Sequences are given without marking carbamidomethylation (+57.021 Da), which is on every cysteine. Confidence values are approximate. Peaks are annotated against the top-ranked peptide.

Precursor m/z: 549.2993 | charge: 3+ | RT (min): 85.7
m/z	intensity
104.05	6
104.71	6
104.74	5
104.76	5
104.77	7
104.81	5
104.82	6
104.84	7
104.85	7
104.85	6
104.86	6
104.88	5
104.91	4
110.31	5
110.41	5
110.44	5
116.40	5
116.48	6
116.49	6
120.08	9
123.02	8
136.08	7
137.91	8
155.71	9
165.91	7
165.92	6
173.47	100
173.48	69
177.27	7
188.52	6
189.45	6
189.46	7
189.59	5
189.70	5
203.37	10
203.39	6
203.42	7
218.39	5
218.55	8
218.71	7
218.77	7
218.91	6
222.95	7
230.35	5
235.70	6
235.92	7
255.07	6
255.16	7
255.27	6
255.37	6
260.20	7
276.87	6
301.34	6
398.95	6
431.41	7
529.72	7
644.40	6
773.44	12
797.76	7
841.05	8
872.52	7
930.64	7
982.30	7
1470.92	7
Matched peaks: 104.05 -> imm(M) | 260.20 -> y2 | 644.40 -> y6 | 773.44 -> y7 | 872.52 -> y8
Candidates:
* VGSVTMAQVEEIAALK (prob. 90%)
PTMs: none
Chemical formula: C71H124N18O24S
Precursor mass error: +0.3 ppm
Intensity explained: 7%
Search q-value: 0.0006
Protein match: Large ribosomal subunit protein uL11 (rplK, P62433)
Observed mass: 1644.876 Da
Stretches of unproven order: V1-Q8, E11-A14, L15-K16

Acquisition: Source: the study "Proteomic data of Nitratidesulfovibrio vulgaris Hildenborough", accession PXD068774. The origin of the sample is Nitratidesulfovibrio vulgaris str. Hildenborough. For digestion, trypsin was used. Instrument used: Orbitrap Fusion. Fragmentation used: HCD.